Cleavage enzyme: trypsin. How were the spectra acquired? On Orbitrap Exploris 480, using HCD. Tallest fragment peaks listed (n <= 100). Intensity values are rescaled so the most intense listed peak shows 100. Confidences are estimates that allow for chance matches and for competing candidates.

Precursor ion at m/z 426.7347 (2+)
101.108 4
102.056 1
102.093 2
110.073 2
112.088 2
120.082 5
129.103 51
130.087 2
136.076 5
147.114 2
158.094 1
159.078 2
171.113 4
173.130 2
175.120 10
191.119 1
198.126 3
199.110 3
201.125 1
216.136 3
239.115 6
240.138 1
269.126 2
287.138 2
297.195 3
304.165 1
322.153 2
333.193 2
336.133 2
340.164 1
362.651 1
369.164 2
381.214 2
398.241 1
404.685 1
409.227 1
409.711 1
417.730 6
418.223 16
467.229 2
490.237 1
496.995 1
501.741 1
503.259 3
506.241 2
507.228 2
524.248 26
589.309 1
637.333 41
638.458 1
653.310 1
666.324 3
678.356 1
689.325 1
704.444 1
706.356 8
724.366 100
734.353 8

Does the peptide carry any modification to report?
No, nothing to report.

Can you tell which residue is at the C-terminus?
R, that is, arginine.

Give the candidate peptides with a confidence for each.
{"KSLGYER": 0.99}

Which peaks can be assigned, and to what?
  724.366 y6
  637.333 y5
  524.248 y4
  418.223 precursor-NH3 2+
  175.120 y1
  706.356 y6-H2O
  417.730 precursor-H2O 2+
  136.076 immonium Y
  171.113 internal LG
  101.108 a1
  198.126 b2-H2O
  216.136 b2
  199.110 b2-NH3
  507.228 y4-NH3
  506.241 y4-H2O
  467.229 y3
  173.130 internal SL-CO
  287.138 y2-NH3
  112.088 immonium R-NH3
  678.356 b6
  158.094 y1-NH3
  304.165 y2
  102.056 immonium E
  201.125 internal SL

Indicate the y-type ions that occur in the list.
y1, y2, y3, y4, y5 and y6.

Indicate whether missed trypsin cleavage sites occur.
The chain stayed uncut after K1, which makes 1.

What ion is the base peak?
That peak, m/z 724.366, is y6: the last 6 residues (SLGYER), charge 1+.

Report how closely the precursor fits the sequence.
Using the theoretical m/z of 426.7323, one obtains an error of +5.5 ppm.